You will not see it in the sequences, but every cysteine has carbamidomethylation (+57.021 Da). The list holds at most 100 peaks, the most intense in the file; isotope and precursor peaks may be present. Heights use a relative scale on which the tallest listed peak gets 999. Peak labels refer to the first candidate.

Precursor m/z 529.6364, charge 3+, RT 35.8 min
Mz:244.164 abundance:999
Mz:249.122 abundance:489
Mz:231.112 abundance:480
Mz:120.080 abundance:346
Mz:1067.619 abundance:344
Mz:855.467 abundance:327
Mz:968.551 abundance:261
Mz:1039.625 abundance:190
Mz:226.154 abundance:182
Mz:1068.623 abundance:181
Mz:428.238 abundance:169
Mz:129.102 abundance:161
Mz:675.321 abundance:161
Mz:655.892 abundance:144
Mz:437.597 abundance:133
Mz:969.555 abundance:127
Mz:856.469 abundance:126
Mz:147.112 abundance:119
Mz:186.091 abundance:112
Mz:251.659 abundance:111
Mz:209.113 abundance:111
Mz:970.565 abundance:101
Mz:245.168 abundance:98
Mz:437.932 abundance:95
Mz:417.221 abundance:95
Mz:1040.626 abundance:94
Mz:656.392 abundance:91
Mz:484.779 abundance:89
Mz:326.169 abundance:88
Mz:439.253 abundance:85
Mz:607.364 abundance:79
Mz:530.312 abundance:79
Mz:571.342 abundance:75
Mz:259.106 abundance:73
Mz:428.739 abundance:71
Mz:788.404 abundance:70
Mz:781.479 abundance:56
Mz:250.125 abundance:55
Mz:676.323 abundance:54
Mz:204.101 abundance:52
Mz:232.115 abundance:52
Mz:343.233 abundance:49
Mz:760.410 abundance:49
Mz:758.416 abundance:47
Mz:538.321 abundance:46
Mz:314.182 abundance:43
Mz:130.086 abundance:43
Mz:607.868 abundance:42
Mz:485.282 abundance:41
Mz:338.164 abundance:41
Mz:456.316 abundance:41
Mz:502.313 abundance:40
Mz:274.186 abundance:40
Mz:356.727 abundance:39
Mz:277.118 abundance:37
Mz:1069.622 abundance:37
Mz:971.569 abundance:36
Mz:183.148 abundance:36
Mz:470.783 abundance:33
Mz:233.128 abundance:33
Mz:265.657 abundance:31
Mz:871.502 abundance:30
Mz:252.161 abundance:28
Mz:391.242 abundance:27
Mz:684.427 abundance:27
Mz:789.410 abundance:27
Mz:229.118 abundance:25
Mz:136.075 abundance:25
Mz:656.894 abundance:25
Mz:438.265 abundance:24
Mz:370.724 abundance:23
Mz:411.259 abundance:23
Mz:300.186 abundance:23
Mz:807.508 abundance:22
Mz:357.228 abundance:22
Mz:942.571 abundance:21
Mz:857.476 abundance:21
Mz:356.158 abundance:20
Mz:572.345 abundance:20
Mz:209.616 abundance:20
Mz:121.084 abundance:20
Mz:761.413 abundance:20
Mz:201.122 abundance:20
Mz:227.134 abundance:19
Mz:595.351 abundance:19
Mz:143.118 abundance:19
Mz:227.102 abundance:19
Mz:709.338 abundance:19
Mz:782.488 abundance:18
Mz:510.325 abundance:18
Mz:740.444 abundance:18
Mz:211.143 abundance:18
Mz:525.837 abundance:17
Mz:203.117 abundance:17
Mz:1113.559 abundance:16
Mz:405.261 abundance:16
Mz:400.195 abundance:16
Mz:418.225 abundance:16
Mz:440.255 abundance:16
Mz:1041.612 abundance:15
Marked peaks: imm. F at 120.080 | imm. F M+1 at 121.084 | y1-18 at 129.102 | y1-17 at 130.086 | imm. Y at 136.075 | y1 at 147.112 | internal IP-28 at 183.148 | internal LD-28 at 201.122 | internal IP at 211.143 | y2-18 at 226.154 | internal LD at 229.118 | y2 at 244.164 | y2 M+1 at 245.168 | a2 at 249.122 | a2 M+1 at 250.125 | b2-18 at 259.106 | b2 at 277.118 | internal PLD at 326.169 | b5-18^2 at 338.164 | y3 at 343.233 | b3-18 at 356.158 | y7^2 at 391.242 | internal PYR at 417.221 | internal PYR M+1 at 418.225 | y11^3 at 437.597 | y11^3 M+1 at 437.932 | y11^3 M+2 at 438.265 | internal IPLD at 439.253 | internal IPLD M+1 at 440.255 | y4 at 456.316 | y9^2 at 525.837 | internal PLDLV at 538.321 | y5 at 571.342 | y5 M+1 at 572.345 | y10^2 at 607.364 | y10^2 M+1 at 607.868 | y11^2 at 655.892 | y11^2 M+1 at 656.392 | y11^2 M+2 at 656.894 | b5-18 at 675.321 | b5-18 M+1 at 676.323 | y6 at 684.427 | internal PYRIPL at 740.444 | y7 at 781.479 | y7 M+1 at 782.488 | b6-18 at 788.404 | b6-18 M+1 at 789.410 | b9-18 at 1113.559
Sequence: EFPYRIPLDLVPK
Match probability: 0.99
Modified residues: none; Monoisotopic mass: 1585.8868 Da; Mass error: +0.3 ppm; Cleavages seen: 10 of 12; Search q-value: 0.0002; Source protein: Complement C5 (C5, P01031); Neutral mass: 1585.887 Da; Order taken from the database: E1-F2, R5-I6

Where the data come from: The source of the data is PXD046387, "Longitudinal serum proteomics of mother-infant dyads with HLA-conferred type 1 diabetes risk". Sample: Homo sapiens. The peptides result from digestion with trypsin. Instrument and fragmentation method: Q Exactive HF, HCD.